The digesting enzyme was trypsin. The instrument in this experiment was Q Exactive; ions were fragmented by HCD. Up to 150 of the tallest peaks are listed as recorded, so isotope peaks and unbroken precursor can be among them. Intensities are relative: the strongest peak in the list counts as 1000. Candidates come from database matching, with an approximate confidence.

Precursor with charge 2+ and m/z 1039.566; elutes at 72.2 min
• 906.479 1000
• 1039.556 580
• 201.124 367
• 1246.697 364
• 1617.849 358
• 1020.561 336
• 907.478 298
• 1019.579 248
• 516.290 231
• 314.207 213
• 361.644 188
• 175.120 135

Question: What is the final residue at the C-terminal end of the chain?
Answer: Arginine (R)

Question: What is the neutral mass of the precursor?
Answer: The expression (m/z − 1.00728) × 2 evaluates to 2077.117 Da.

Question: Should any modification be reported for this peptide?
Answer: The answer is no.

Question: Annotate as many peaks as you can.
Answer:
  175.120 y1 +R
  516.290 y4 +QNV
  906.479 y7 +NYI
  1019.579 y8 +L
  1246.697 y10 +NL
  1617.849 y13 +ENQ
  201.124 b2 +SI
  314.207 b3 +L
  1039.556 precursor^2+
  907.478 y7 M+1

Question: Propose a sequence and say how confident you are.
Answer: SILFENQNLLNYIQNVR (0.99)

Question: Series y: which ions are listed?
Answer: y1, y4, y7, y8, y10 and y13.

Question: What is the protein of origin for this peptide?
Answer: Glutathione S-transferase domain-containing protein (DDB_G0276899, Q86JB5), residues 263 to 279.

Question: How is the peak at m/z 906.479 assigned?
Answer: m/z 906.479 is identified as y7, representing the last 7 residues (NYIQNVR), charge 1+.